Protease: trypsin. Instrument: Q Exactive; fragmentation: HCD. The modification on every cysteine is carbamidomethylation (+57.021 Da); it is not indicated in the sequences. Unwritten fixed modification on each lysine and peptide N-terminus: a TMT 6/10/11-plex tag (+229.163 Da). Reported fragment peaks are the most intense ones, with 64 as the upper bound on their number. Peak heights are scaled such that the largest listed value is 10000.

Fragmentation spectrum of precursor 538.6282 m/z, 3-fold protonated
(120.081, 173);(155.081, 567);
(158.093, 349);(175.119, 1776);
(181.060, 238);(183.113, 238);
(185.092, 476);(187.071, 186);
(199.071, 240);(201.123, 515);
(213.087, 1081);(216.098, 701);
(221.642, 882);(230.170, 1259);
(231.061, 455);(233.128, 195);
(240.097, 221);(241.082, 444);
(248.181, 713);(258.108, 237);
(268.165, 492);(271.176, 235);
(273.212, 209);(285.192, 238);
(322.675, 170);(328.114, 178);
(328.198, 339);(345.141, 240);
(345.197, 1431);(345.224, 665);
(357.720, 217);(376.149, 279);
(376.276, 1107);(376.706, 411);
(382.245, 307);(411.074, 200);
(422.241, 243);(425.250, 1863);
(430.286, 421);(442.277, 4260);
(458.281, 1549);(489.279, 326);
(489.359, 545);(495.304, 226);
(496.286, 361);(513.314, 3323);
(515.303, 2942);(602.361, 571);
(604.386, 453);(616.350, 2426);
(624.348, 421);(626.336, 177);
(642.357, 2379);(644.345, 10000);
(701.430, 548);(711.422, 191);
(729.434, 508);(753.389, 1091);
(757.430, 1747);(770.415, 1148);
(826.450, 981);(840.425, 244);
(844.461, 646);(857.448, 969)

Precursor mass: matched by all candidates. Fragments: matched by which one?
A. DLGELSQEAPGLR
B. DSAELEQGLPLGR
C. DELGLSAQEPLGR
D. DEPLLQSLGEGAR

Answer: A
Matched b and y ions per candidate: 14 for A, 5 for B, 10 for C and 2 for D.

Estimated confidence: 0.99
Marked peaks: internal PG = 155.081 | y1-NH3 = 158.093 | y1 = 175.119 | internal LS-H2O = 183.113 | internal GE = 187.071 | internal LS = 201.123 | internal SQ = 216.098 | y4++ = 221.642 | whole tag = 230.170 | internal QE-H2O = 240.097 | internal QE = 258.108 | internal PGL = 268.165 | y2-NH3 = 271.176 | y3-NH3 = 328.198 | internal SQE = 345.141 | b1 = 345.197 | y3 = 345.224 | y7-H2O++ = 376.706 | y4-NH3 = 425.250 | a2 = 430.286 | y4 = 442.277 | b2 = 458.281 | y5-NH3 = 496.286 | y5 = 513.314 | b3 = 515.303 | a4 = 616.350 | y6-H2O = 624.348 | b4-H2O = 626.336 | y6 = 642.357 | b4 = 644.345 | a5 = 729.434 | y7-NH3 = 753.389 | b5 = 757.430 | y7 = 770.415 | b6-H2O = 826.450 | y8-NH3 = 840.425 | b6 = 844.461 | y8 = 857.448